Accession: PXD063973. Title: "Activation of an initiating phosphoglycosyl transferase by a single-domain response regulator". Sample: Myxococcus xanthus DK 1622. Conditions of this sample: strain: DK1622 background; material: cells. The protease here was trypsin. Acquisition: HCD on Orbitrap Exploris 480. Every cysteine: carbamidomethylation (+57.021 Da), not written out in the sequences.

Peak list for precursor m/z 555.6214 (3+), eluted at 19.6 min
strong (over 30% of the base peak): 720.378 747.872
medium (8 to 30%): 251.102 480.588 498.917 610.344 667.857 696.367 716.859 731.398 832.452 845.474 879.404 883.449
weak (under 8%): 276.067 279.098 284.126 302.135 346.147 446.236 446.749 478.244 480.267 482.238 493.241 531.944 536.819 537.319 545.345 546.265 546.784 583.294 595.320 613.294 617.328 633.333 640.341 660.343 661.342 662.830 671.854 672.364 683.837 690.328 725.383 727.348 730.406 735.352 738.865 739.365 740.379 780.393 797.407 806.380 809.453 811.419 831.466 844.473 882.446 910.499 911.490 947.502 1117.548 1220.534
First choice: AVCDFIREEAAGAKK [99%]
PTMs: only the fixed ones; Elemental formula: C71H117N21O23S; Calculated mass: 1663.8352 Da; Explained intensity: 33%; Bond coverage: 6 of 14; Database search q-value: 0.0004; Source protein: Fic family protein (MXAN_2985, Q1D829); Precursor neutral mass: 1663.842 Da; Order taken from the database: F5-I6, R7-E9, A10-K15
Fragment ions: y6 (545.35) | y9(2+) (480.27) | y11(2+) (610.34) | y12(2+) (667.86) | y13(2+) (747.87) | y13(3+) (498.92) | y14(2+) (797.41) | y14(3+) (531.94) | y13-H2O(2+) (738.87) | y13-NH3(2+) (739.37)